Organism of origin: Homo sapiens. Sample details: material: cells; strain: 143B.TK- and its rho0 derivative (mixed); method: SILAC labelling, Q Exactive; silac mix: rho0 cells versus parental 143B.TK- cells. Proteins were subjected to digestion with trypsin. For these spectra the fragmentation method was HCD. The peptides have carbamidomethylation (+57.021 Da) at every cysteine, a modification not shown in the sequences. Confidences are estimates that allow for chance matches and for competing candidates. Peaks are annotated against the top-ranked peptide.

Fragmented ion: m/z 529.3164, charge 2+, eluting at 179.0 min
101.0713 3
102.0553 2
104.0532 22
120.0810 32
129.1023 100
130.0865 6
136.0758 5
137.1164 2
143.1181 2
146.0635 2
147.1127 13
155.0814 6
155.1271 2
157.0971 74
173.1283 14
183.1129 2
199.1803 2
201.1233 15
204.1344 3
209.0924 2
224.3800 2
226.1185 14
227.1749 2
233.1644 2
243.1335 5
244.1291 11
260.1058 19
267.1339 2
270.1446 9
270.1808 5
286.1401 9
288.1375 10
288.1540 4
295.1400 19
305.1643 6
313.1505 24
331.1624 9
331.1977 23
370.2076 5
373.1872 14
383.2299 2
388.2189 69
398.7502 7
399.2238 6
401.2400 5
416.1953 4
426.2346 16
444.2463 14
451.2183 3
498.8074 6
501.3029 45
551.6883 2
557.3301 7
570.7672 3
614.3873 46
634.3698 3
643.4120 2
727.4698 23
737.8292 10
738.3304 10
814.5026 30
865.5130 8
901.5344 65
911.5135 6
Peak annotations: y1 +K 147.1127 | y3 +PS 331.1977 | y4 +G 388.2189 | y5 +I 501.3029 | y6 +I 614.3873 | y7 +L 727.4698 | y8 +S 814.5026 | y9 +S 901.5344 | b1 +[Carbamyl]-L 157.0971 | b2 +S 244.1291 | b3 +S 331.1624 | b4 +L 444.2463 | b5 +I 557.3301 | b9 911.5135 | y1-NH3 130.0865 | y4-H2O 370.2076 | y8-H2O^2 398.7502 | b2-H2O 226.1185 | b3-H2O 313.1505 | b4-H2O 426.2346 | a1 129.1023 | GP internal 155.0814 | SL-CO internal 173.1283 | SL-H2O internal 183.1129 | LI-CO internal 199.1803 | SL internal 201.1233 | LI internal 227.1749 | SSL-H2O internal 270.1446 | SSL internal 288.1540 | SSLI internal 401.2400
Candidate sequences:
1. [Carbamyl]-LSSLIIGPSK (confidence 99%)
Modified residues: carbamylation on the N-terminus; Elemental formula: C47H84N12O15; Calculated monoisotopic mass: 1056.6179 Da; Precursor mass error: +0.3 ppm; Share of listed intensity explained: 75%; Cleavages seen: 8 of 9; Taxon: Homo sapiens; Neutral mass: 1056.618 Da; Stretches of unproven order: P8-S9